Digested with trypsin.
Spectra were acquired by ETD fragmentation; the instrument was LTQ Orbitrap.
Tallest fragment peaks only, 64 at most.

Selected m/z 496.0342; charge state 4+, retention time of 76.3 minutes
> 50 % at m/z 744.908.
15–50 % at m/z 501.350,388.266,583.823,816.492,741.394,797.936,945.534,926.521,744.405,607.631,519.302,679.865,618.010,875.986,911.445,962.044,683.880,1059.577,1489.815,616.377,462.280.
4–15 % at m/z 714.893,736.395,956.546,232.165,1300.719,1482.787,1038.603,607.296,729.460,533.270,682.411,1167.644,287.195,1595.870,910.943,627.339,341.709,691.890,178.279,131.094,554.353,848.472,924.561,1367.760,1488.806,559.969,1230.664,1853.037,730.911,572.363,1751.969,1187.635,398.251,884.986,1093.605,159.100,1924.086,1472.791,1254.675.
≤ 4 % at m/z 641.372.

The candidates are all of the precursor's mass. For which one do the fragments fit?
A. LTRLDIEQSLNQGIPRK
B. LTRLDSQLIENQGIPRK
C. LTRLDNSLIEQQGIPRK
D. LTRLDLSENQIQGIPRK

LTRLDLSENQIQGIPRK, option D.

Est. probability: 99%
Fragment assignments: 501.350 c(4), 388.266 c(3), 583.823 z(10)++, 816.492 c(7), 741.394 z(13)++, 797.936 z(14)++, 945.534 c(8), 926.521 c(16)++, 519.302 z(9)++, 875.986 z(15)++, 683.880 z(12)++, 1059.577 c(9), 616.377 c(5), 462.280 z(8)++, 714.893 c(12)++, 232.165 c(2), 1300.719 c(11), 1482.787 z(13)+H, 1038.603 z(9)+H, 729.460 c(6), 682.411 z(6), 1167.644 z(10)+H, 287.195 z(2), 1595.870 z(14)+H, 627.339 z(11)++, 341.709 z(6)++, 131.094 z(1), 554.353 z(5), 848.472 c(15)++, 924.561 z(8)+H, 1367.760 z(12)+H, 1751.969 z(15)+H, 1187.635 c(10), 398.251 z(7)++, 1254.675 z(11)+H